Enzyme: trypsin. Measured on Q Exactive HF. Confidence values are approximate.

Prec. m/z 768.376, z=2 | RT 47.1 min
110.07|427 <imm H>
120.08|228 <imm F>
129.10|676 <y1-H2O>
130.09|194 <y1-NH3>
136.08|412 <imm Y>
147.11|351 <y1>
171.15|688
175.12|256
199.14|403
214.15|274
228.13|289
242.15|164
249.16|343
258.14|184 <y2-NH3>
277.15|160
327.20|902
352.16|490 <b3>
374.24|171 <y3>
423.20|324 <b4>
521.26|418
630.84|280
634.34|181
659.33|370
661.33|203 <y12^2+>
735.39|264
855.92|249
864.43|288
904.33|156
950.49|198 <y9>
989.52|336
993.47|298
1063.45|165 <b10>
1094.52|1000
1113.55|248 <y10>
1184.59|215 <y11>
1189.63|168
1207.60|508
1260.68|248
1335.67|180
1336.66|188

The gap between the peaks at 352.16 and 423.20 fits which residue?
That is a gap of 71.04, so it matches alanine (A) (residue mass 71.04).

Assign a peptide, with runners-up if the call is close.
DVHAYGASDFVVQK (99%)
Another precursor seems to contribute: VVQITEETLGTSEK (2+, m/z 767.40): 199.14 b2 | 327.20 b3 | 521.26 y5 | 634.34 y6 | 735.39 y7 | 864.43 y8 | 993.47 y9 | 1094.52 y10 | 1207.60 y11